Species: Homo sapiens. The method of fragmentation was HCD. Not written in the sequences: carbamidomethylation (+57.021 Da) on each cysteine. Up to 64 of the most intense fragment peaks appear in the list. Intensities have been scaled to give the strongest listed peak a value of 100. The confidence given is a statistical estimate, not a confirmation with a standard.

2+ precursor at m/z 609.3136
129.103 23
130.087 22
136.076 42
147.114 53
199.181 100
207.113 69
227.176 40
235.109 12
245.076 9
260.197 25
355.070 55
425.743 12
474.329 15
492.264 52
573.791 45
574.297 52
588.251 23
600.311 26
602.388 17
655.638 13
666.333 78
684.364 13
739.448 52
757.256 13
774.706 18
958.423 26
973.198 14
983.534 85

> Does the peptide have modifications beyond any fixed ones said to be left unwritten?
The answer is no.

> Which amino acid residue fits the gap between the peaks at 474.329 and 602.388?
The step is 128.059; glutamine (Q) has residue mass 128.059 and matches it.

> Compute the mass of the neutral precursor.
Multiplying (m/z − 1.00728) by 2 gives a neutral mass of 1216.613 Da.

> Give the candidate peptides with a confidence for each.
AYDEHQTLLK (firm)

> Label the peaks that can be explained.
y1-H2O = 129.103, y1-NH3 = 130.087, imm(Y) = 136.076, y1 = 147.114, int LL-CO = 199.181, a2 = 207.113, int LL = 227.176, b2 = 235.109, int DE = 245.076, y2 = 260.197, y7-H2O(2+) = 425.743, y4 = 474.329, y8(2+) = 492.264, y9(2+) = 573.791, y9(2+) isotope = 574.297, p-H2O(2+) = 600.311, y5 = 602.388, y6 = 739.448, b8 = 958.423, y8 = 983.534

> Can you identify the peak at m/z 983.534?
Peak at m/z 983.534, assigned y8: the last 8 residues (DEHQTLLK), charge 1+.